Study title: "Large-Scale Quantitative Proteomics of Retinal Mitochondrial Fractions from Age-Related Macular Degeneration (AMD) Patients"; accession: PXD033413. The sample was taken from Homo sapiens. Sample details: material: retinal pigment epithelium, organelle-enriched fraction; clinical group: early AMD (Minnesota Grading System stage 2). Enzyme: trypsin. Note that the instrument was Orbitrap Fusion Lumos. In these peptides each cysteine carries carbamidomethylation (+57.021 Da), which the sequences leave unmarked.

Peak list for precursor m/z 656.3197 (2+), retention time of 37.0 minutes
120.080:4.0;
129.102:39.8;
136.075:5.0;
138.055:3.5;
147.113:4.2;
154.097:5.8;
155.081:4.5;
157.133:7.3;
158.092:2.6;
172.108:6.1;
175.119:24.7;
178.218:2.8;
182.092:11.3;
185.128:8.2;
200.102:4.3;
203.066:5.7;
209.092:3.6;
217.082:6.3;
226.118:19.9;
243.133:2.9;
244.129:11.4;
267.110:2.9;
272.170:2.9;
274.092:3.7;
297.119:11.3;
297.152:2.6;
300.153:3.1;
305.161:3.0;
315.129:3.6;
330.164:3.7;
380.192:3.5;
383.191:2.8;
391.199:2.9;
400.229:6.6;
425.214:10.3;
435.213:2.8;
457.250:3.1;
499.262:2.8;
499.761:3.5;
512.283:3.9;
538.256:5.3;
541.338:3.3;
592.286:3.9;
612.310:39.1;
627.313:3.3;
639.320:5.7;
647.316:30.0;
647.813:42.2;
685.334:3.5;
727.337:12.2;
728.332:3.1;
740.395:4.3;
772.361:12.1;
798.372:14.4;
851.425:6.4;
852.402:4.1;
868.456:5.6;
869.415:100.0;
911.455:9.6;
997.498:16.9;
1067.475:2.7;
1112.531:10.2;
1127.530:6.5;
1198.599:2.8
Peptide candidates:
  QADKPSFFTDR - firm, 99%
PTMs: none
Formula: C58H86N16O19
Calculated monoisotopic mass: 1310.6255 Da
Bond coverage: 9 of 10
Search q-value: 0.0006
Protein match: 5'-nucleotidase domain-containing protein 2 (NT5DC2, Q9H857)
Peptide ends: one end was not made by the enzyme
Residues the ladder does not order: T9-D10
Assignments:
- immonium F, 120.080
- y1-NH3, 158.092
- a2, 172.108
- y1, 175.119
- b2-H2O, 182.092
- b2, 200.102
- internal-TD, 217.082
- internal-DK, 244.129
- b3-H2O, 297.119
- b3, 315.129
- y3, 391.199
- b4-H2O, 425.214
- y7++, 435.213
- y8++, 499.262
- y4, 538.256
- y10++, 592.286
- b6, 627.313
- prec-H2O++, 647.316
- prec-NH3++, 647.813
- y5, 685.334
- y6, 772.361
- y7-NH3, 852.402
- y7, 869.415
- y8, 997.498
- y9, 1112.531